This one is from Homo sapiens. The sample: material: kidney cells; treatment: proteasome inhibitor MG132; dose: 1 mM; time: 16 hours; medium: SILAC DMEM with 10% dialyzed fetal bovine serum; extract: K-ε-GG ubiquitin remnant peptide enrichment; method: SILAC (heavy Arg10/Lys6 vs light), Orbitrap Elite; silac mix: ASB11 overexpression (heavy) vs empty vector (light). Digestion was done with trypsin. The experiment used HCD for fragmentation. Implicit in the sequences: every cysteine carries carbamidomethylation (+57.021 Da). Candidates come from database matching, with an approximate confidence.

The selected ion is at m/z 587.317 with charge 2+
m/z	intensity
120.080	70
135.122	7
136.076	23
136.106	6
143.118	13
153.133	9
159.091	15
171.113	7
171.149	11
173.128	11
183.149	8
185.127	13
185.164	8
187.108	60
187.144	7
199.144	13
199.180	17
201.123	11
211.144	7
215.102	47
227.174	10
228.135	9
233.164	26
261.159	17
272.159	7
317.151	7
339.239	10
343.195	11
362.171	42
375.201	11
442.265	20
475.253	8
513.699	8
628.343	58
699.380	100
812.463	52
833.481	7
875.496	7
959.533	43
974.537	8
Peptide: DVFLAWVASR[Label:13C(6)15N(4)]
Confidence in the match: 99%
Also possible: -
Molecular formula: C49[13C]6H82N10[15N]4O14; Bonds covered: 8 of 9; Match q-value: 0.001; Protein: TOX high mobility group box family member 4 (TOX4, O94842); Precursor neutral mass: 1172.619 Da; Order taken from the database: D1-V2
Marked peaks: immonium F at 120.08 | int VA-CO at 143.12 | immonium W at 159.09 | int VA at 171.11 | y1 at 185.13 | a2 at 187.11 | b2 at 215.10 | int FL-CO at 233.16 | int FL at 261.16 | y2 at 272.16 | y3 at 343.20 | b3 at 362.17 | y4 at 442.27 | b4 at 475.25 | y5 at 628.34 | y6 at 699.38 | y7 at 812.46 | y8 at 959.53